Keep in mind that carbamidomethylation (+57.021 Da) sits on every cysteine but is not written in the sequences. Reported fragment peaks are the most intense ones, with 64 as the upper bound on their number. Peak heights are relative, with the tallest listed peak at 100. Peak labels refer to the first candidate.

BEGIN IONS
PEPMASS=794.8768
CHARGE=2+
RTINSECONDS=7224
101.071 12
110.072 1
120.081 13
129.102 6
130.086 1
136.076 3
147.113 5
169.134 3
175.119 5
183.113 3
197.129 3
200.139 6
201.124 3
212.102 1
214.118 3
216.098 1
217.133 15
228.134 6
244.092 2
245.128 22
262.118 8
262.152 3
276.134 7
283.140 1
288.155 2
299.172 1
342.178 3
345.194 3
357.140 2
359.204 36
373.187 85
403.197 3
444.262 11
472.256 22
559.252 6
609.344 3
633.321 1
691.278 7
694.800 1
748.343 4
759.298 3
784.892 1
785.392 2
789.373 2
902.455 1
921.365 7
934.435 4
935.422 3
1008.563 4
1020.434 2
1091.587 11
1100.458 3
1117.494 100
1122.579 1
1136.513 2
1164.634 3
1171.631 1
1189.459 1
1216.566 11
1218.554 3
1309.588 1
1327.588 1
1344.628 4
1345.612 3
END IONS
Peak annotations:
y1 +R 175.12
y2 +S 262.15
y3 +P 359.20
y6 +GCD 691.28
y8 +TE 921.37
y9 +V 1020.43
y10 +P 1117.49
y10++ 559.25
y11 +V 1216.57
y12 +Q 1344.63
b2 +PF 245.13
b3 +Q 373.19
b4 +V 472.26
b12 1327.59
y3-NH3 342.18
y10-NH3 1100.46
b12-H2O 1309.59
a2 217.13
a3 345.19
a4 444.26
internal VP-CO 169.13
internal VT-H2O 183.11
internal VP 197.13
internal QV-CO 200.14
internal VT 201.12
internal QV 228.13
internal FQ 276.13
imm(Q) 101.07
imm(F) 120.08
Assignment: PFQVPVTEGCDPSR [very strong]
PTMs: only the fixed ones
Formula: C68H105N19O23S
Monoisotopic mass: 1587.7351 Da
Mass error: +2.5 ppm
Share of listed intensity explained: 80%
Backbone bonds with an ion: 9 of 13
Protein match: Filamin-A (FLNA, P21333)
Protein positions: 1344-1357
Residues the ladder does not order: P1-F2, T7-E8, G9-D11

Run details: Organism: Homo sapiens. Sample conditions: material: cell line; strain: OVISE. Precursors were fragmented using HCD.